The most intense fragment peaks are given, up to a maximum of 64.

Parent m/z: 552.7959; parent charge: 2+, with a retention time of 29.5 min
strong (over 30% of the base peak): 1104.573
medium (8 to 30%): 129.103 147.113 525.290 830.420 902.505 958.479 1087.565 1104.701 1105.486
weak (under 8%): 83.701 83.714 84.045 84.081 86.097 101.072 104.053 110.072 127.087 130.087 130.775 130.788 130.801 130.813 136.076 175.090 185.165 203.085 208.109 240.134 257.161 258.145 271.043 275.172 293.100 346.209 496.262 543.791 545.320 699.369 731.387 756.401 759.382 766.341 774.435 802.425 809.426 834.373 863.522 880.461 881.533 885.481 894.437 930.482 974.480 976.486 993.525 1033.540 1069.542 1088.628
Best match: AMSERALAQK - high, 99%
PTMs: none; Intensity explained: 36%; Backbone bonds with an ion: 5 of 9; Neutral mass: 1103.577 Da
Peak labels: b8 = 830.42, y1-18 = 129.10, b9 = 958.48, y8 = 902.51, y1 = 147.11, immonium K-17 = 84.08, b7 = 759.38, a2 = 175.09, y1-17 = 130.09, a7 = 731.39, y9 = 1033.54, y2-17 = 258.15, a8 = 802.43, y8-17 = 885.48, immonium Q = 101.07, y3 = 346.21, immonium E-18 = 84.05, b2 = 203.09, immonium L/I = 86.10, y2-18 = 257.16, a9 = 930.48, immonium M = 104.05, y2 = 275.17, p-18^2 = 543.79

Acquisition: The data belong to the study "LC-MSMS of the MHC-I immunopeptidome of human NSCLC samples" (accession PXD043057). Taxon: Homo sapiens. Experimental condition: material: lung tumor tissue; clinical group: non-small cell lung carcinoma; extract: MHC class I immunoprecipitation (W6/32), eluted peptides. The peptides went into the measurement without being digested by a protease. The mass spectrometer used for acquisition was orbitrap.